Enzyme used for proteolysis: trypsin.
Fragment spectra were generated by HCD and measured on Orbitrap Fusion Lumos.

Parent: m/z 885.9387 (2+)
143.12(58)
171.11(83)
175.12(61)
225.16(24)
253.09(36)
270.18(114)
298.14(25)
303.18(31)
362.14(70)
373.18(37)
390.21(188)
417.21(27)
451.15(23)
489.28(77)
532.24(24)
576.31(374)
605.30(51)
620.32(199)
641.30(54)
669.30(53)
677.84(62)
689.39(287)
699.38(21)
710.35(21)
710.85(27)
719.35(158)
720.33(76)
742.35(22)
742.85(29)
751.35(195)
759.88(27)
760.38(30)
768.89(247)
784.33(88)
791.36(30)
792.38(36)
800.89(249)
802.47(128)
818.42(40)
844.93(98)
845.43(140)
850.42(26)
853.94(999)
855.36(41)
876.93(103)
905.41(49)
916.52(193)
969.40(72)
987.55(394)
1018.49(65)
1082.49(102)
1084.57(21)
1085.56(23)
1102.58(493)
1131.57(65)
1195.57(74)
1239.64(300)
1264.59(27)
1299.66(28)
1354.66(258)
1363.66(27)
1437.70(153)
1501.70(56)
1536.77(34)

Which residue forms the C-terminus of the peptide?
That is arginine (R).

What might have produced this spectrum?
1. AVVM(ox)DHDANIISVSQR, probability 99%

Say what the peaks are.
a2 (143.12) | b2 (171.11) | y1 (175.12) | internal-DH (253.09) | b3 (270.18) | y2 (303.18) | internal-VM(ox)D (362.14) | y3-NH3 (373.18) | y3 (390.21) | b4 (417.21) | y4 (489.28) | b5 (532.24) | y5 (576.31) | b6-CH4SO (605.30) | y11²⁺ (620.32) | a6 (641.30) | b6 (669.30) | y12²⁺ (677.84) | y6 (689.39) | y13-CH4SO²⁺ (719.35) | b7-CH4SO (720.33) | y13-H2O²⁺ (742.35) | y13-NH3²⁺ (742.85) | y13²⁺ (751.35) | y14-CH4SO²⁺ (768.89) | b7 (784.33) | b8-CH4SO (791.36) | y14-NH3²⁺ (792.38) | y14²⁺ (800.89) | y7 (802.47) | y15-CH4SO²⁺ (818.42) | y15²⁺ (850.42) | parent-CH4SO²⁺ (853.94) | b8 (855.36) | parent-H2O²⁺ (876.93) | b9-CH4SO (905.41) | y8 (916.52) | b9 (969.40) | y9 (987.55) | b10-CH4SO (1018.49) | b10 (1082.49) | y10-H2O (1084.57) | y10-NH3 (1085.56) | y10 (1102.58) | b11-CH4SO (1131.57) | b11 (1195.57) | y11 (1239.64) | b12-H2O (1264.59) | y12 (1354.66) | b13-H2O (1363.66) | y13-CH4SO (1437.70) | y13 (1501.70) | y14-CH4SO (1536.77)